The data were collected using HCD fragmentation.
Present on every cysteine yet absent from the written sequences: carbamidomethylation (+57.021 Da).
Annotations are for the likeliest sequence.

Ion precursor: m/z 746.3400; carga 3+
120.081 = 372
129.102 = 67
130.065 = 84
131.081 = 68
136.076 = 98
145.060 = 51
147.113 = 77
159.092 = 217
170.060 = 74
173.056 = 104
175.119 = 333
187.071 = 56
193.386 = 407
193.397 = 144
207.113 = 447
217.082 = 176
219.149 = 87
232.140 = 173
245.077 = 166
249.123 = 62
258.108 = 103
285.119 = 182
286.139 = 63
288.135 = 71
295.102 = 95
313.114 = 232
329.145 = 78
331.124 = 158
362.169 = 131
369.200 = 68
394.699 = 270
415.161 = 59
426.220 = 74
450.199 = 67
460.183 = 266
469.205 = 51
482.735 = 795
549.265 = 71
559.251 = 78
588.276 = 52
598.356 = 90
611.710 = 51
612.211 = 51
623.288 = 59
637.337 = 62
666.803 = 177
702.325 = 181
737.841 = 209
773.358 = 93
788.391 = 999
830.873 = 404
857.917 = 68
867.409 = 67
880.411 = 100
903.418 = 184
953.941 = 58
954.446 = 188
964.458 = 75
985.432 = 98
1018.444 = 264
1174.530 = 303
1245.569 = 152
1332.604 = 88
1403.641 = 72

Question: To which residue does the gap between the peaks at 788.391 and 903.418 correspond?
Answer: Gap 115.027: aspartate (D), residue mass 115.027.

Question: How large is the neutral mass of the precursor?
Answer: (m/z − 1.00728) × 3 = 2235.998 Da.

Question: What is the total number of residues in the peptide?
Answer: 23 residues in total.

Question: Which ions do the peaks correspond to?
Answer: y7 = 788.391, y17++ = 830.873, immonium F = 120.081, y11 = 1174.530, y7++ = 394.699, b5-H2O = 460.183, y9 = 1018.444, b4-H2O = 313.114, y15++ = 737.841, y8 = 903.418, y14++ = 702.325, y13++ = 666.803, y2 = 232.140, b4 = 331.124, y12 = 1245.569, int FVD = 362.169, b2 = 173.056, int DAA = 258.108, y18++ = 880.411, y16++ = 773.358, y13 = 1332.604, int DAAA = 329.145, y4 = 426.220, y14 = 1403.641, int VDA = 286.139, int TF = 249.123, y12++ = 623.288, y19++ = 953.941, int DA = 187.071, a2 = 145.060

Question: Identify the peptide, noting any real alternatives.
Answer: GDGTFVDAAASAGVDDPHQHGRG
Probability correct: 99%
Next best: -

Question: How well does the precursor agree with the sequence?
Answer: Compared with the calculated m/z (746.3371), the error amounts to +3.9 ppm.

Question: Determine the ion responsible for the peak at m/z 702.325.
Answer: The peak at m/z 702.325 is y14++: the last 14 residues (ASAGVDDPHQHGRG), charge 2+.

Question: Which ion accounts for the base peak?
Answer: For m/z 788.391, the assignment is y7: the last 7 residues (PHQHGRG), charge 1+.